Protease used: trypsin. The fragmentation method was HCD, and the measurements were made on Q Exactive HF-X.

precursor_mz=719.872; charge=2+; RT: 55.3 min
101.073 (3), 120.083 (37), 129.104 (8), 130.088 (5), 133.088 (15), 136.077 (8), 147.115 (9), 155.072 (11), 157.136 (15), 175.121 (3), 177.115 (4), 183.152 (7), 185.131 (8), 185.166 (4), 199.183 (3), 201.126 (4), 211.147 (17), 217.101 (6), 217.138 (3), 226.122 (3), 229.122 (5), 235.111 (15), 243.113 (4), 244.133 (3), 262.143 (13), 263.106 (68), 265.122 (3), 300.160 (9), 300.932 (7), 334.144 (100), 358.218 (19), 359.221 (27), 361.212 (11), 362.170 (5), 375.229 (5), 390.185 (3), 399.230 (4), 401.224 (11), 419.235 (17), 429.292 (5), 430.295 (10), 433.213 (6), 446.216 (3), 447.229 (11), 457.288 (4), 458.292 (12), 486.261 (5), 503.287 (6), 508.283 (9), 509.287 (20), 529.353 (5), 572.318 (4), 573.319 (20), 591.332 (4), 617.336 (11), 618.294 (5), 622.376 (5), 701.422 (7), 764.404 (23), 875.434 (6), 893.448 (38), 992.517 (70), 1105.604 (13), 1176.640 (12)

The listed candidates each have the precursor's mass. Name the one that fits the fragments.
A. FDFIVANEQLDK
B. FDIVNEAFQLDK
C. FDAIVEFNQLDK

Select C (FDAIVEFNQLDK). The number of matched b and y ions is 6 for A, 6 for B and 13 for C.

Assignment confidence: 0.99
Matched peaks: y1+ at 147.115 | y2+ at 262.143 | y3+ at 375.229 | y4+ at 503.287 | y5+ at 617.336 | y6+ at 764.404 | y7+ at 893.448 | y8+ at 992.517 | y9+ at 1105.604 | y10+ at 1176.640 | b2+ at 263.106 | b3+ at 334.144 | b4+ at 447.229 | y1-H2O+ at 129.104 | y1-NH3+ at 130.088 | y2-H2O+ at 244.133 | y4-NH3+ at 486.261 | y7-H2O+ at 875.434 | a2+ at 235.111 | a4+ at 419.235 | AI-CO internal at 157.136 | AI internal at 185.131 | VE-CO internal at 201.126 | VE internal at 229.122 | NQ internal at 243.113 | DAI internal at 300.160 | FNQ internal at 390.185 | DAIV internal at 399.230 | immonium Q at 101.073 | immonium F at 120.083